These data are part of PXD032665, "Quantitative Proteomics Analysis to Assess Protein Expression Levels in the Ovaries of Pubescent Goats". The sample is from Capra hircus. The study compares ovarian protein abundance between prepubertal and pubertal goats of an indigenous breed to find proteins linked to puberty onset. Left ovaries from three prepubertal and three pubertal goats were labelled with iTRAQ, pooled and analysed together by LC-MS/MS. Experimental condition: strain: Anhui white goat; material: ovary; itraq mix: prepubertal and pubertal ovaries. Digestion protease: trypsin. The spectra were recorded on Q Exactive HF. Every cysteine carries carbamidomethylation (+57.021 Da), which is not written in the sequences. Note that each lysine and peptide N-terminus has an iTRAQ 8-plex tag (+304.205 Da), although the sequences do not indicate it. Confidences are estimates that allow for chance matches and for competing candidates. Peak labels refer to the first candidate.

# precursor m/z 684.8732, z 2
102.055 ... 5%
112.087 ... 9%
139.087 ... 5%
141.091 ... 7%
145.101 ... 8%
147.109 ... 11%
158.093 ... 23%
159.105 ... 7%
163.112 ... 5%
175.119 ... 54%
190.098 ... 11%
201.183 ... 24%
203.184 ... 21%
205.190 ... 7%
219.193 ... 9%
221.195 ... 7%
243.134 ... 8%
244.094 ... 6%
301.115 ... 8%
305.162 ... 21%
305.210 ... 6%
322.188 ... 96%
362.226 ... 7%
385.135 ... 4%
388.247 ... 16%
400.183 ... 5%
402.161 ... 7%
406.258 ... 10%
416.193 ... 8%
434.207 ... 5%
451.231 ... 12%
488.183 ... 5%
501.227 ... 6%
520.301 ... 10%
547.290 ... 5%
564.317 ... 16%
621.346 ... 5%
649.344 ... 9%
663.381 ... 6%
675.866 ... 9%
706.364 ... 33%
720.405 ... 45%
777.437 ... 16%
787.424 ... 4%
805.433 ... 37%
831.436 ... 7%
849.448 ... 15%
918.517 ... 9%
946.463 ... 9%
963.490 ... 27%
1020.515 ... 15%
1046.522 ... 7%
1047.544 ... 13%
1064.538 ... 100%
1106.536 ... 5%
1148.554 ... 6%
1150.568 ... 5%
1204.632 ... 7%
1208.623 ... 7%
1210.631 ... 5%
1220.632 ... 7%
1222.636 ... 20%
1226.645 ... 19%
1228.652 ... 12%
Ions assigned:
mz,ion
102.055,immonium E
112.087,immonium R-NH3
158.093,y1-NH3
175.119,y1
243.134,int IE
244.094,int NE
301.115,int NEG
305.162,y2-NH3
305.210,whole tag
322.188,y2
400.183,int NEGV
406.258,b1
434.207,y3-NH3
451.231,y3
520.301,b2
547.290,y4-NH3
564.317,y4
621.346,a3
649.344,b3
663.381,y5
675.866,precursor-H2O²⁺
706.364,b4
720.405,y6
777.437,a5
787.424,b5-H2O
805.433,b5
831.436,y7-H2O
849.448,y7
918.517,b6
946.463,y8-NH3
963.490,y8
1047.544,b7
Likeliest peptide: TNEGVIEFR (firm)
Formula: C53[13C]7H97N16[15N]O19
Explained intensity: 58%
Bonds covered: 8 of 8
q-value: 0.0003
Neutral mass: 1367.732 Da